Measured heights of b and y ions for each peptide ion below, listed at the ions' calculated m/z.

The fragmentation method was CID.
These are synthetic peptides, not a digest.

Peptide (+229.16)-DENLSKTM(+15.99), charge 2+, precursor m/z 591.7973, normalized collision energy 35
  {267.10, 250} [y2]
  {345.20, 83} [b1]
  {395.20, 83} [y3]
  {419.70, 83} [y7^2]
  {474.24, 167} [b2]
  {482.23, 167} [y4]
  {509.27, 1000} [b7^2]
  {701.37, 333} [b4]
  {788.40, 667} [b5]
  {916.49, 1000} [b6]
  {1017.54, 83} [b7]

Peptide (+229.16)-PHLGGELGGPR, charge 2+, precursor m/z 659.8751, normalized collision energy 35
  {272.17, 80} [y2]
  {327.22, 20} [b1]
  {329.19, 30} [y3]
  {343.19, 20} [y7^2]
  {346.21, 10} [b5^2]
  {386.21, 80} [y4]
  {410.73, 90} [b6^2]
  {428.24, 20} [y9^2]
  {464.28, 430} [b2]
  {467.27, 30} [b7^2]
  {495.78, 60} [b8^2]
  {496.77, 20} [y10^2]
  {499.30, 600} [y5]
  {524.29, 110} [b9^2]
  {572.82, 80} [b10^2]
  {577.37, 420} [b3]
  {628.34, 380} [y6]
  {634.39, 150} [b4]
  {685.36, 130} [y7]
  {691.41, 80} [b5]
  {742.38, 1000} [y8]
  {820.45, 620} [b6]
  {855.47, 460} [y9]
  {933.54, 210} [b7]
  {990.56, 180} [b8]
  {992.53, 220} [y10]
  {1047.58, 220} [b9]
  {1144.63, 130} [b10]

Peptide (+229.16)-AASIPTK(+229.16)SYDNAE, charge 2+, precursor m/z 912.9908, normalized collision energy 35
  {301.21, 60} [b1]
  {372.24, 90} [b2]
  {459.28, 200} [b3]
  {564.36, 70} [b7^2]
  {572.36, 180} [b4]
  {607.88, 50} [b8^2]
  {689.41, 20} [b9^2]
  {698.26, 50} [y6]
  {727.37, 30} [y11^2]
  {746.92, 1000} [b10^2]
  {770.46, 10} [b6]
  {803.95, 240} [b11^2]
  {839.46, 310} [b12^2]
  {1055.52, 40} [y7]
  {1127.72, 20} [b7]
  {1156.57, 20} [y8]
  {1253.62, 380} [y9]
  {1366.71, 20} [y10]
  {1453.74, 30} [y11]
  {1524.77, 40} [y12]

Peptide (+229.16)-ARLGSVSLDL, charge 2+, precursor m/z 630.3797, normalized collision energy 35
  {247.13, 10} [y2]
  {407.26, 10} [b6^2]
  {450.78, 70} [b7^2]
  {507.32, 50} [b8^2]
  {564.83, 1000} [b9^2]
  {813.51, 20} [b6]
  {900.55, 30} [b7]
  {1013.63, 20} [b8]

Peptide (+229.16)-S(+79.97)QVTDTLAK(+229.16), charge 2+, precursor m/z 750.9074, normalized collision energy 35
  {376.28, 250} [y1]
  {397.17, 150} [b1]
  {447.31, 230} [y2]
  {525.23, 40} [b2]
  {560.40, 130} [y3]
  {624.30, 230} [b3]
  {661.44, 1000} [y4]
  {725.34, 30} [b4]
  {776.47, 210} [y5]
  {840.37, 530} [b5]
  {877.52, 380} [y6]
  {941.42, 30} [b6]
  {976.59, 140} [y7]
  {1054.50, 40} [b7]
  {1104.65, 240} [y8]
  {1125.54, 140} [b8]

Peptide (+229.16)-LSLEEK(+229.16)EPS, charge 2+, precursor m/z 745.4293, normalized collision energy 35
  {343.25, 80} [b1]
  {430.29, 70} [b2]
  {543.37, 60} [b3]
  {579.86, 190} [b6^2]
  {644.38, 1000} [b7^2]
  {672.41, 160} [b4]
  {689.40, 140} [y4]
  {692.91, 140} [b8^2]
  {801.46, 120} [b5]
  {818.45, 120} [y5]
  {947.49, 100} [y6]
  {1060.57, 60} [y7]
  {1147.60, 160} [y8]
  {1158.71, 20} [b6]
  {1287.76, 30} [b7]

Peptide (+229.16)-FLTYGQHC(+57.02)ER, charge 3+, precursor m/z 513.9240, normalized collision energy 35
  {175.12, 350} [y1]
  {301.13, 370} [y4^2]
  {304.16, 110} [y2]
  {365.16, 50} [y5^2]
  {377.24, 210} [b1]
  {393.67, 240} [y6^2]
  {464.19, 740} [y3]
  {475.20, 350} [y7^2]
  {490.32, 340} [b2]
  {525.72, 80} [y8^2]
  {538.79, 220} [b7^2]
  {582.27, 90} [y9^2]
  {591.37, 730} [b3]
  {601.25, 1000} [y4]
  {618.81, 110} [b8^2]
  {683.33, 460} [b9^2]
  {729.31, 130} [y5]
  {754.43, 320} [b4]
  {786.33, 280} [y6]
  {811.46, 230} [b5]
  {939.51, 320} [b6]
  {949.39, 40} [y7]
  {1050.44, 10} [y8]

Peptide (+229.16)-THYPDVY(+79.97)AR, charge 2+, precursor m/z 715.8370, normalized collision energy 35
  {246.16, 10} [y2]
  {331.22, 140} [b1]
  {422.21, 50} [b5^2]
  {468.28, 250} [b2]
  {471.75, 50} [b6^2]
  {489.19, 70} [y3]
  {550.73, 20} [y8^2]
  {588.25, 1000} [y4]
  {593.26, 100} [b7^2]
  {628.78, 40} [b8^2]
  {631.34, 580} [b3]
  {703.28, 60} [y5]
  {800.33, 830} [y6]
  {843.42, 780} [b5]
  {942.49, 80} [b6]
  {963.40, 250} [y7]
  {1100.46, 170} [y8]
  {1185.52, 20} [b7]
  {1256.56, 80} [b8]